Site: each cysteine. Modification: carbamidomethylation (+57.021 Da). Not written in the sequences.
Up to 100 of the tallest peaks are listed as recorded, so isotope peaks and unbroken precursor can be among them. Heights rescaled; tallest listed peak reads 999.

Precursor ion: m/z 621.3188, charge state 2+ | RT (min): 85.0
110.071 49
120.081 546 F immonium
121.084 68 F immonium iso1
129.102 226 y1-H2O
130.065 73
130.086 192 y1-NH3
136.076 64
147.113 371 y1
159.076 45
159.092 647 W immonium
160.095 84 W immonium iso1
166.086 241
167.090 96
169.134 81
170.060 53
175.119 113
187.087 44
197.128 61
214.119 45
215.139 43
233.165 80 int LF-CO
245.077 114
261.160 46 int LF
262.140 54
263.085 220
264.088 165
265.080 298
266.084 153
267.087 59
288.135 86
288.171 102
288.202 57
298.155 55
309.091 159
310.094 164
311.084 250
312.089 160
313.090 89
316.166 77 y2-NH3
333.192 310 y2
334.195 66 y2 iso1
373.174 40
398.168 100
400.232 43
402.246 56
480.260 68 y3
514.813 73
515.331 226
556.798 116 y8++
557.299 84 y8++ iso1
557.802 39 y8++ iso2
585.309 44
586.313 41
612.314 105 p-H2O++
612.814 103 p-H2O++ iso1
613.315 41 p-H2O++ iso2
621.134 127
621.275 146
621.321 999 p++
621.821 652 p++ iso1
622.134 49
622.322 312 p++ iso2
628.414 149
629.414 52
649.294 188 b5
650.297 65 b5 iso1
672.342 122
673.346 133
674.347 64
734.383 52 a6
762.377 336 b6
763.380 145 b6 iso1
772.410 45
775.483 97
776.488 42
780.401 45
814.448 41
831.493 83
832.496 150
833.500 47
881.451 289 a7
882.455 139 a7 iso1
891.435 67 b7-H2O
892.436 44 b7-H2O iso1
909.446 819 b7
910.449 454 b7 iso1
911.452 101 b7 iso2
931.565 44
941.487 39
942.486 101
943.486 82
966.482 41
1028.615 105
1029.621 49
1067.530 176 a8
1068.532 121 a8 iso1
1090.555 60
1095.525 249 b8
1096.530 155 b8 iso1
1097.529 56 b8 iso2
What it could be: {"ESRFELFWK": "secure"}
Modifications: none | Formula: C60H84N14O15 | Monoisotopic mass: 1240.6241 Da | Mass error: -0.8 ppm | Backbone bonds with an ion: 5 of 8 | Species: Mus musculus | Stretches of unproven order: S2-E5
Apparently also in the isolation window: RLVQWEEFVSGQPQR (3+, m/z 620.32): y1 175.119, y3 400.232, y5 585.309, y6 672.342, b7 941.487

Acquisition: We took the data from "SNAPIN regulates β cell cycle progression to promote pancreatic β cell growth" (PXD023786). Origin (species): Mus musculus. The sample: strain: Min6; material: pancreatic beta cell line cells; treatment: anti-Flag pull-down; extract: Flag immunoprecipitation eluate. The protease here was trypsin. Fragmentation: HCD; instrument: Orbitrap Fusion Lumos.